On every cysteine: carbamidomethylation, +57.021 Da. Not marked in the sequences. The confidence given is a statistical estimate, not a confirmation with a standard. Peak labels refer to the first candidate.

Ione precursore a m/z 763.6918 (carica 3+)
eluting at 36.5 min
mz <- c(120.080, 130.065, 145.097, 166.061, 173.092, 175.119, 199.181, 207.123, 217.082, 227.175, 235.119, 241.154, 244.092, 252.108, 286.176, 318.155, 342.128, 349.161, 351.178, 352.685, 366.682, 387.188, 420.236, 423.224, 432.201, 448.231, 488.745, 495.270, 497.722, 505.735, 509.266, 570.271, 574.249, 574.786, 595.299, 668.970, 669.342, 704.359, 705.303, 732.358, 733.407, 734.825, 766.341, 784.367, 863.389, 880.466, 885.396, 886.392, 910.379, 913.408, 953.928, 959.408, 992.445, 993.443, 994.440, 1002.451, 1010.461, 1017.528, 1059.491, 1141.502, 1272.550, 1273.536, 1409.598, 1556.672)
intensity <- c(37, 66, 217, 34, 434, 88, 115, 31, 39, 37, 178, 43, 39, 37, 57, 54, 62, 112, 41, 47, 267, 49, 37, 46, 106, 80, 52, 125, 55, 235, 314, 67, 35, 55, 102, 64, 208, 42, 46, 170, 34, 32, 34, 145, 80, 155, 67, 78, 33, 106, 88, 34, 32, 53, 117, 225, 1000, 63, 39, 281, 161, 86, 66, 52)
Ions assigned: 175.12 (y1 +R), 235.12 (y3++ +YM), 570.27 (y4 +T), 669.34 (y5 +V), 784.37 (y6 +D), 913.41 (y7 +E), 1010.46 (y8 +P), 505.74 (y8++), 1141.50 (y9 +M), 1272.55 (y10 +M), 1409.60 (y11 +H), 705.30 (y11++), 1556.67 (y12 +F), 885.40 (y14++ +NV), 953.93 (y15++ +H), 1002.45 (y16++ +P), 173.09 (b2 +TA), 286.18 (b3 +L), 733.41 (b7), 880.47 (b8 +F), 1017.53 (b9 +H), 509.27 (b9++), 574.79 (b10++ +M), 993.44 (y8-NH3), 145.10 (a2), 252.11 (int. HN), 342.13 (int. PED), 349.16 (int. PHN), 351.18 (int. HNV), 448.23 (int. PHNV), 595.30 (int. PHNVF), 732.36 (int. PHNVFH), 120.08 (imm(F))
Match: TALPHNVFHMMPEDVTYMR
Posterior probability: 0.99
Modifications: none; Calculated monoisotopic mass: 2288.0541 Da; Matched intensity: 72%; Bond coverage: 15 of 18; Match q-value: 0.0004; Residues whose order the peaks leave open: T1-A2, N6-V7, Y17-M18

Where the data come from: The proteins underwent trypsin digestion. Run on Orbitrap Fusion.